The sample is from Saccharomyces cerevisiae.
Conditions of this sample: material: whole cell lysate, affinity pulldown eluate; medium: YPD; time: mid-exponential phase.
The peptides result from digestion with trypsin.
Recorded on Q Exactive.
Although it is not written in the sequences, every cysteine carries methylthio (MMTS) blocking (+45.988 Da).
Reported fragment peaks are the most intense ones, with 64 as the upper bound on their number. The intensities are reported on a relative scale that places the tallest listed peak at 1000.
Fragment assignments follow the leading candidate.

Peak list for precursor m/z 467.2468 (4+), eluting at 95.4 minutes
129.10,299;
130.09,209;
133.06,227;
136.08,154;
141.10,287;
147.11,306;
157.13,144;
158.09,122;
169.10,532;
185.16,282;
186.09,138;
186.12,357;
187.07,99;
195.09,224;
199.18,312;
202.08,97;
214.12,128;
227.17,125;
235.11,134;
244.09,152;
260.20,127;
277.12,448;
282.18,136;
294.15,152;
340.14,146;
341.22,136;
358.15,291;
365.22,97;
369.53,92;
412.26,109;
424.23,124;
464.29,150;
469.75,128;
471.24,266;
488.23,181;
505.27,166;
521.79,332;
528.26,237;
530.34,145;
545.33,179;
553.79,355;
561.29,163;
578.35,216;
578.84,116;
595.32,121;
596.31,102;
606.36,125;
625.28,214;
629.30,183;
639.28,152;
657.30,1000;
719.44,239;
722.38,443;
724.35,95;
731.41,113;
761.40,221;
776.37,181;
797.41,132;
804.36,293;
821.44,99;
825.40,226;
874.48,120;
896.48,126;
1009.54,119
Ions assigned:
* 129.10 = y1-18
* 130.09 = y1-17
* 147.11 = y1
* 199.18 = a2
* 227.17 = b2
* 277.12 = y2-17
* 282.18 = int. PAI
* 294.15 = y2
* 341.22 = b3
* 369.53 = y10^3
* 412.26 = b4
* 424.23 = y4-64
* 469.75 = y8^2
* 488.23 = y4
* 505.27 = y9^2
* 521.79 = y10-64^2
* 553.79 = y10^2
* 561.29 = y5-64
* 595.32 = b6-18
* 596.31 = b6-17
* 625.28 = y5
* 724.35 = y6
* 761.40 = y7-64
* 825.40 = y7
* 874.48 = y8-64
* 1009.54 = y9
Interpretation: LLNASNFPAITVHGHM(+15.99)K
Estimated confidence: 99%
Precursor error: -2.0 ppm; Bonds covered: 12 of 16; From protein: ATP-dependent RNA helicase SUB2 (SUB2, Q07478); Residues: 325-341; Protein's organism: Saccharomyces cerevisiae; Measured neutral mass: 1864.958 Da; Order not fixed by the main ion series: S5-F7, G14-H15